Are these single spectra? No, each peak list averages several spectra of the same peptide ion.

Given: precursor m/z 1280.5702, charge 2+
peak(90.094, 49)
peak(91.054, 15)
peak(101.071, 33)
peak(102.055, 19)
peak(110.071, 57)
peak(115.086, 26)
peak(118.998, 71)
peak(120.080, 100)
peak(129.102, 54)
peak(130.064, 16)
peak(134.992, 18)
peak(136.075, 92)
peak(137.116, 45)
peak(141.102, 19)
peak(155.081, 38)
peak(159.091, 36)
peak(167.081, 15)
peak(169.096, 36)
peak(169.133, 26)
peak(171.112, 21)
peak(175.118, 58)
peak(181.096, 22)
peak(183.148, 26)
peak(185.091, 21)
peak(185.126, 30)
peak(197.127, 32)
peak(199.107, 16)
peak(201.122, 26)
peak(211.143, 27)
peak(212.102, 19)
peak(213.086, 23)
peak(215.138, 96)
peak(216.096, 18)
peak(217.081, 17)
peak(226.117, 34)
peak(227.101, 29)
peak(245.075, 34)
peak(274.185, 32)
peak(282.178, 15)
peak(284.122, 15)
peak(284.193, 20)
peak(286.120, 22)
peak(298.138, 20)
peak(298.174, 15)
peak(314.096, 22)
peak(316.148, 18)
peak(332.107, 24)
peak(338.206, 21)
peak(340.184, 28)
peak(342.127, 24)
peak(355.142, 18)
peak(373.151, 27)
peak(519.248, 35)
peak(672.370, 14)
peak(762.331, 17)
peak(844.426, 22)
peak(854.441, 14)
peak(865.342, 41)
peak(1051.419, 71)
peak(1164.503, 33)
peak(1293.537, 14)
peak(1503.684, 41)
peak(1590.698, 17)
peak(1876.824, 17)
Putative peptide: E[Glu->pyro-Glu]ILSDEPGM[Oxidation]SPLEIWCNESQER [90%]
Chemical formula: C108H166N28O40S2 | Share of listed intensity explained: 32% | Backbone bonds with an ion: 10 of 21 | Organism: Escherichia coli | Order not shown by the fragments: E1-L3, S4-M9, P11-L12, N17-E18, S19-E21
Explained peaks:
175.118: y1
519.248: y4
762.331: y6
865.342: y7
1051.419: y8
1164.503: y9
1293.537: y10
1503.684: y12
1590.698: y13
338.206: b3
197.127: a2
284.122: int(EPG)
298.138: int(LSD-H2O)
298.174: int(SPL)
314.096: int(SDE-H2O)
316.148: int(LSD)
332.107: int(SDE)
340.184: int(PLE)
342.127: int(DEP)
101.071: immonium Q
102.055: immonium E
159.091: immonium W

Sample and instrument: The sample is from Escherichia coli. Fragmentation by HCD.